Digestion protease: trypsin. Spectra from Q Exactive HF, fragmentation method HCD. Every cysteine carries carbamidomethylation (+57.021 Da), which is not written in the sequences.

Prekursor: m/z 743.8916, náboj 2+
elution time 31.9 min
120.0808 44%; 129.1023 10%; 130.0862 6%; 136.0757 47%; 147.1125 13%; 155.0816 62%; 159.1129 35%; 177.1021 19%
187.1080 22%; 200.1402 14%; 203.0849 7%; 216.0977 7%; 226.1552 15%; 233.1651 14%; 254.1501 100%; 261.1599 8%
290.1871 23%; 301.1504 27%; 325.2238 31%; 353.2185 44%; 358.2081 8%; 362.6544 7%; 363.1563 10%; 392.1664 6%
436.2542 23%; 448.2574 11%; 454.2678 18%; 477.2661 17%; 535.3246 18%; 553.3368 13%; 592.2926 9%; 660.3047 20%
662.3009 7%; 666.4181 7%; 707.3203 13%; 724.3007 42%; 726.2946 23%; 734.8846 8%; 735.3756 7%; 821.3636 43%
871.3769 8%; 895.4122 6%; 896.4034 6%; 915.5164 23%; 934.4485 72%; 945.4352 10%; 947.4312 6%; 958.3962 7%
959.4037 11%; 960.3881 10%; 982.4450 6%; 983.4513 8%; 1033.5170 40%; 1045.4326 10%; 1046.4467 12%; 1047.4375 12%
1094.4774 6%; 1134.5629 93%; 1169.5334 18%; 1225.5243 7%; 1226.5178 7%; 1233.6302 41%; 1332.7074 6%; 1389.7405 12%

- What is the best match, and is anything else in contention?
  - PGVVTVLNDDGSSVK [99%]

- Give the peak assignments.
  129.10  y1-H2O
130.09  y1-NH3
147.11  y1
155.08  b2
159.11  internal SV-CO
187.11  internal SV
226.16  a3
254.15  b3
325.22  a4
353.22  b4
436.25  b5-H2O
454.27  b5
477.27  y5
535.32  b6-H2O
553.34  b6
592.29  y6
666.42  b7
707.32  y7
734.88  precursor-H2O++
735.38  precursor-NH3++
821.36  y8
934.45  y9
1033.52  y10
1134.56  y11
1233.63  y12
1332.71  y13

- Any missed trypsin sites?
  No site was missed.